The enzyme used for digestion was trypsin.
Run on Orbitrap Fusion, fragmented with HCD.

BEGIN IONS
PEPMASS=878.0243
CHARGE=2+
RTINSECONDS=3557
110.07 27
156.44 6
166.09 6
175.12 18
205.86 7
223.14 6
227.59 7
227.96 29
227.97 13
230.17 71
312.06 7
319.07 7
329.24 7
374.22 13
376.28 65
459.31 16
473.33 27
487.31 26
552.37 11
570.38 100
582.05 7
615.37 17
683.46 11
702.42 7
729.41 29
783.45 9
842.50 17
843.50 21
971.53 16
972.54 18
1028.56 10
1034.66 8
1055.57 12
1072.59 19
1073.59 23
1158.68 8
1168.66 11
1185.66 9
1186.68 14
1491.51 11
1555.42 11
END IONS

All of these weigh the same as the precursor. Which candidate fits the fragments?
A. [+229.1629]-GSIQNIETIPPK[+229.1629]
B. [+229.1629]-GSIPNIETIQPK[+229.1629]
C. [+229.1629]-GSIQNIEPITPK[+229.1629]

(A)

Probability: 0.99
Ions assigned: {"y3": 570.38, "whole tag": 230.17, "y1": 376.28, "b5": 729.41, "y2": 473.33, "b3": 487.31, "b8 iso1": 1073.59, "b8": 1072.59, "b7 iso1": 972.54, "b6": 842.50, "b4": 615.37, "b7": 971.53, "a3": 459.31, "b2": 374.22, "y4": 683.46, "y3-H2O": 552.37, "b9": 1185.66}